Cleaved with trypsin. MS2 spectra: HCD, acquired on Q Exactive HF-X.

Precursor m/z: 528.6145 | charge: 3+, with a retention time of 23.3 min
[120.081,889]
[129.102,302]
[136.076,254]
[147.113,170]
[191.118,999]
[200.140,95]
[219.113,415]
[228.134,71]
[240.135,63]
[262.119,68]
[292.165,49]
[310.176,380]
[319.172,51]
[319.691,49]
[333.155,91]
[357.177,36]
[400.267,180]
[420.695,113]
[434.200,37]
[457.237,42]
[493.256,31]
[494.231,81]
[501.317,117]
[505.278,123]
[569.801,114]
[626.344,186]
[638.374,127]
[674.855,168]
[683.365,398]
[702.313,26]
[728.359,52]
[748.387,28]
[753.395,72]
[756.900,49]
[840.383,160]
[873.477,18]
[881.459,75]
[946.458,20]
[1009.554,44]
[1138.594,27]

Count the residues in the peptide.
It contains 13 residues.

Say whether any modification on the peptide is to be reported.
Yes, it is modified: deamidation on N8.

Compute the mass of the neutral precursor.
Applying (m/z − 1.00728) × 3 yields 1582.822 Da.

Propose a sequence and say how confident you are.
AFNLEKQN[+0.9840]HTPRK [confident, 98%]

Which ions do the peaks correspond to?
120.081 immonium F; 129.102 y1-H2O; 147.113 y1; 191.118 a2; 200.140 int. NL-CO; 219.113 b2; 228.134 int. NL; 262.119 int. FN; 319.691 y5++; 333.155 b3; 357.177 int. NLE; 400.267 y3; 501.317 y4; 505.278 y8++; 569.801 y9++; 626.344 y10++; 638.374 y5; 674.855 y11-NH3++; 683.365 y11++; 748.387 y12-NH3++; 753.395 y6; 756.900 y12++; 881.459 y7; 946.458 b8; 1009.554 y8; 1138.594 y9

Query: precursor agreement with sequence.
The m/z calculates to 528.6145, so the error is +0.1 ppm.